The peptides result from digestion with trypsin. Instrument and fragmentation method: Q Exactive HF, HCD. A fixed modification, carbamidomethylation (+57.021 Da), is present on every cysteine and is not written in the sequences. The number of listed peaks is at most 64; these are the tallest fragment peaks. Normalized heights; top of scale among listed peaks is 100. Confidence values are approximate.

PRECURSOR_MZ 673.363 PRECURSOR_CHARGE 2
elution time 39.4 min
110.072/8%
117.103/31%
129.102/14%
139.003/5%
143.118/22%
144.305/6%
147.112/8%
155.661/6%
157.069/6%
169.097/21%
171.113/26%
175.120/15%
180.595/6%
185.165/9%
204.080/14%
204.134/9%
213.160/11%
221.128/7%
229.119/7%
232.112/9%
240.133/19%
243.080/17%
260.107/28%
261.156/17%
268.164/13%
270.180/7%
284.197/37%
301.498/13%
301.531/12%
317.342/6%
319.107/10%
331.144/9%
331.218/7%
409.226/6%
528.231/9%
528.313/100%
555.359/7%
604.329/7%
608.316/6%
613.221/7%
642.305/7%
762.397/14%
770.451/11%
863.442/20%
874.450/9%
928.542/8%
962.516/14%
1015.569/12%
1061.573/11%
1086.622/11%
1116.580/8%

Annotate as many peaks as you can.
- 147.112: y1 +K
- 261.156: y2 +N
- 528.313: y5 +PAV
- 928.542: y9
- 1015.569: y10 +S
- 1086.622: y11 +A
- 260.107: b2 +VC
- 331.144: b3 +A
- 129.102: y1-H2O
- 232.112: a2
- 268.164: int. PAV
- 319.107: int. CAS

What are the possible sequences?
1. VCASSSLIPAVNK | 0.99